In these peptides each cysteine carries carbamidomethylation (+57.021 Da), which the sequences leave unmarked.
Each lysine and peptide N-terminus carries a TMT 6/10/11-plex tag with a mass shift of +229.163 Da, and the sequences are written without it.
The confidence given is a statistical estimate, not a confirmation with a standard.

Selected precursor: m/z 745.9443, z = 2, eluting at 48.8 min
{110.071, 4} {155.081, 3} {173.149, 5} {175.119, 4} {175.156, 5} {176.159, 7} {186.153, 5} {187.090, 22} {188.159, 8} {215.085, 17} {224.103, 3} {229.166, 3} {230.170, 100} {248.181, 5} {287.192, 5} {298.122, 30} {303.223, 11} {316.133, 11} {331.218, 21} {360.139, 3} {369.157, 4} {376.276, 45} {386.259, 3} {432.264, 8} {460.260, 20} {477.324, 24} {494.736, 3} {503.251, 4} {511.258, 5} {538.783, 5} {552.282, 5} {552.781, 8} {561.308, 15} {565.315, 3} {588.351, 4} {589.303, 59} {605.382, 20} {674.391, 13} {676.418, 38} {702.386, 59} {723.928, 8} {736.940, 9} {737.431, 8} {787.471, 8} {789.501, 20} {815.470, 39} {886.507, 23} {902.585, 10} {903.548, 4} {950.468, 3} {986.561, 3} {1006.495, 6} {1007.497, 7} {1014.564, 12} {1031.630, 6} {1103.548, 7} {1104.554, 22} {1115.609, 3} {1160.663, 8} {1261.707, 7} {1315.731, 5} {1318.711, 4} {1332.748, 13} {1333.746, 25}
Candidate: TEELIAQTK
How sure: 99%
Modified residues: only the fixed ones
Molecular formula: C60[13C]8H117N13[15N]2O21
Calculated mass: 1489.8758 Da
Explained intensity: 66%
Cleavages seen: 8 of 8
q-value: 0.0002
Protein's organism: Mus musculus
Neutral mass: 1489.874 Da
Residues the ladder does not order: none
Annotation: {"230.170": "tag ion", "303.223": "a1", "331.218": "b1", "376.276": "y1", "432.264": "a2", "460.260": "b2", "477.324": "y2", "561.308": "a3", "588.351": "y3-NH3", "589.303": "b3", "605.382": "y3", "674.391": "a4", "676.418": "y4", "702.386": "b4", "736.940": "precursor-H2O²⁺", "737.431": "precursor-NH3²⁺", "787.471": "a5", "789.501": "y5", "815.470": "b5", "886.507": "b6", "902.585": "y6", "1014.564": "b7", "1031.630": "y7", "1115.609": "b8", "1160.663": "y8"}

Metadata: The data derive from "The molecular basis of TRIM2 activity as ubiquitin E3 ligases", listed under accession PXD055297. Species in the dataset: Homo sapiens and Mus musculus. The digest was prepared with trypsin. Dissociation method: HCD.